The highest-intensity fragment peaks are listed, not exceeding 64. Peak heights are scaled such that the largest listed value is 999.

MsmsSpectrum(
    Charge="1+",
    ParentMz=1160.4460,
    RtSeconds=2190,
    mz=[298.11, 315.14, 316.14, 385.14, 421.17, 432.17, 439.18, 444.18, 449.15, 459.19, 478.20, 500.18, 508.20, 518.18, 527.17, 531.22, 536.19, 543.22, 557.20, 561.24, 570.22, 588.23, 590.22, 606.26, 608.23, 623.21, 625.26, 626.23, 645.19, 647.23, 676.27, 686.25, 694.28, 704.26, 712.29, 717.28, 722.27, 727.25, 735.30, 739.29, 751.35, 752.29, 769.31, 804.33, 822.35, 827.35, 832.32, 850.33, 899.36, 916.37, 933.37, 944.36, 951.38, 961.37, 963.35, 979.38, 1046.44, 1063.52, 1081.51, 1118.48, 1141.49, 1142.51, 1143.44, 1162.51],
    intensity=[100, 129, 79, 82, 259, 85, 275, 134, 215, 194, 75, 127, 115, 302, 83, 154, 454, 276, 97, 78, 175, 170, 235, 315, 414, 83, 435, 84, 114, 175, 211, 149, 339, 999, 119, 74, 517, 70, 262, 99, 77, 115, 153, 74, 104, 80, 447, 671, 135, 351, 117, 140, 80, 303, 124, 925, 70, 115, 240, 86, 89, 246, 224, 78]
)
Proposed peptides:
- DEFGSWQEY: high
Modifications: none
Chemical formula: C53H65N11O19
Precursor mass error: -6.1 ppm
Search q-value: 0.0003
Taxon: Homo sapiens
Measured neutral mass: 1159.439 Da
What each peak is: y3 (439.18), y4 (625.26), y5 (712.29), y6 (769.31), y7 (916.37), b4 (449.15), b5 (536.19), b6 (722.27), b7 (850.33), b8 (979.38), y3-H2O (421.17), y4-NH3 (608.23), y5-H2O (694.28), y6-NH3 (752.29), y7-NH3 (899.36), b5-H2O (518.18), b6-H2O (704.26), b7-H2O (832.32), b8-H2O (961.37), a5 (508.20), a8 (951.38), precursor-NH3 (1143.44), WQ internal (315.14), WQE internal (444.18), GSWQ internal (459.19), FGSW internal (478.20)

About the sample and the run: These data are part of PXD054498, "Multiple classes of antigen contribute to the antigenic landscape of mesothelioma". Origin (species): Homo sapiens. The study maps the HLA class I immunopeptidome of mesothelioma to find candidate vaccine antigens such as cancer-testis antigens, endogenous retrovirus peptides and modified peptides. This deposit holds four pleural effusion cell samples, one per patient with epithelioid mesothelioma, each analysed once; there is no control group. Sample details: material: pleural effusion cells; clinical group: epithelioid malignant pleural mesothelioma; extract: HLA class I peptides (W6/32 immunoprecipitation). Digestion protocol: none (no protease). The mass spectrometer was Bruker Daltonics timsTOF series.